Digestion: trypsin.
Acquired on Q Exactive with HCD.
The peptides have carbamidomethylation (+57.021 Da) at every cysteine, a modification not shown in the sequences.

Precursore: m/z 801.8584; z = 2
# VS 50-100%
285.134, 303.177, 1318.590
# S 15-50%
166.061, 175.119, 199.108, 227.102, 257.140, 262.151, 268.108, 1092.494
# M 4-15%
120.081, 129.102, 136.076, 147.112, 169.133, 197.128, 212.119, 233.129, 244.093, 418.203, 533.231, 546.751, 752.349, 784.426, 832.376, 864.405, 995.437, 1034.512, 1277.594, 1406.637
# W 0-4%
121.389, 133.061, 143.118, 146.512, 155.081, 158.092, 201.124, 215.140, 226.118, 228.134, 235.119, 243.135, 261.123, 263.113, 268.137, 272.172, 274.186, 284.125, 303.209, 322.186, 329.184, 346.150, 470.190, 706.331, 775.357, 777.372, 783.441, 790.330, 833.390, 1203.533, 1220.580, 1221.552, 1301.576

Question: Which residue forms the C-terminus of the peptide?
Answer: That is arginine (R).

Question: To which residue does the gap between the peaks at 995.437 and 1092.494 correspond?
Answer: Gap 97.057: proline (P), residue mass 97.053.

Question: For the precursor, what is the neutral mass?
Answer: A neutral mass of 1601.702 Da follows from (m/z − 1.00728) × 2.

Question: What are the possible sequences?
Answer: FHPEPYGLEDDQR (0.90)

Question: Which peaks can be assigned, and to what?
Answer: b2 = 285.134, y11 = 1318.590, y2 = 303.177, y9 = 1092.494, a2 = 257.140, y1 = 175.119, PE internal = 227.102, PE-CO internal = 199.108, y3 = 418.203, imm Y = 136.076, y7 = 832.376, y9²⁺ = 546.751, DQ internal = 244.093, y8 = 995.437, y4 = 533.231, PY-CO internal = 233.129, imm F = 120.081, LE internal = 243.135, PY internal = 261.123, y1-NH3 = 158.092, HP internal = 235.119, y6 = 775.357, y10-H2O = 1203.533, LE-CO internal = 215.140

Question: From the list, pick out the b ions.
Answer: b2.

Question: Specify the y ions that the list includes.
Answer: y1, y2, y3, y4, y6, y7, y8, y9 and y11.

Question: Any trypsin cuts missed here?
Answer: Zero missed sites.